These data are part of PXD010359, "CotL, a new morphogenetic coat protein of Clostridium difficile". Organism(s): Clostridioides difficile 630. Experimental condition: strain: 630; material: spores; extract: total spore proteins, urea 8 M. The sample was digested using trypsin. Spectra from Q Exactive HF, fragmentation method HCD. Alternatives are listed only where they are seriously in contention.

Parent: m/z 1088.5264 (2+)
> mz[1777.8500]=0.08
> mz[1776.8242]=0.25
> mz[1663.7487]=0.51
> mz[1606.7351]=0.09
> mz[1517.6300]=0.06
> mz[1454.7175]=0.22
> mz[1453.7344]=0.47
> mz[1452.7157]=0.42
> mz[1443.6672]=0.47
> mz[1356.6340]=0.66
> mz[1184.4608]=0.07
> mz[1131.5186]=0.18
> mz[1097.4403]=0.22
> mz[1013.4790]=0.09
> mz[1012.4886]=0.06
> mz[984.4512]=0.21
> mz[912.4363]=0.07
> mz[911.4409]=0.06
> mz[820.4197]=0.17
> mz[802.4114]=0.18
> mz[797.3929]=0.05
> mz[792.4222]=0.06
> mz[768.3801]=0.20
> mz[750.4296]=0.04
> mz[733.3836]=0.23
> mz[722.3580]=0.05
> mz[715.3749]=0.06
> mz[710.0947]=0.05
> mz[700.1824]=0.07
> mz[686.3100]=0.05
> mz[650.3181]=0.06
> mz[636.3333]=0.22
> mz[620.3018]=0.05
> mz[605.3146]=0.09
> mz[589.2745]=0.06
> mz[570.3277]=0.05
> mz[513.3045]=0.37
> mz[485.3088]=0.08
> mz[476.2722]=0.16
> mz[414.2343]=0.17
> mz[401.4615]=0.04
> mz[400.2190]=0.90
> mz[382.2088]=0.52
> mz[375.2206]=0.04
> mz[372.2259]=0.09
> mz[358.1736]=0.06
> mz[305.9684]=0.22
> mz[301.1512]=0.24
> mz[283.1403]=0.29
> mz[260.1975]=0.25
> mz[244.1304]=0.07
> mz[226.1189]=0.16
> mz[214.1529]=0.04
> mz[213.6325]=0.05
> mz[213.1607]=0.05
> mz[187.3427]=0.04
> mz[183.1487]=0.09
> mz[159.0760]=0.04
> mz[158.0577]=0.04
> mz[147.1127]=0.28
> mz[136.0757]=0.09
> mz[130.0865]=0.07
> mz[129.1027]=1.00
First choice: GDKVLGYSPQFSEYETDIK (confidence 99%)
Modifications: none
Formula: C98H146N22O34
Theoretical neutral mass: 2175.0372 Da
Matched intensity: 71%
Backbone bonds with an ion: 14 of 18
From protein: Pyridoxal phosphate-dependent transferase (CD630_25020, Q182I8)
Precursor neutral mass: 2175.038 Da
Residues whose order the peaks leave open: G1-K3, P9-Q10, S12-E13
Peak assignments:
147.1127,y1
260.1975,y2
375.2206,y3
476.2722,y4
605.3146,y5
768.3801,y6
984.4512,y8
1131.5186,y9
1356.6340,y11
1443.6672,y12
1606.7351,y13
1663.7487,y14
1776.8242,y15
301.1512,b3
400.2190,b4
513.3045,b5
570.3277,b6
733.3836,b7
820.4197,b8
129.1027,y1-H2O
130.0865,y1-NH3
283.1403,b3-H2O
382.2088,b4-H2O
715.3749,b7-H2O
802.4114,b8-H2O
372.2259,a4
485.3088,a5
792.4222,a8
213.1607,int. VL
226.1189,int. PQ
244.1304,int. DK
136.0757,Imm-Y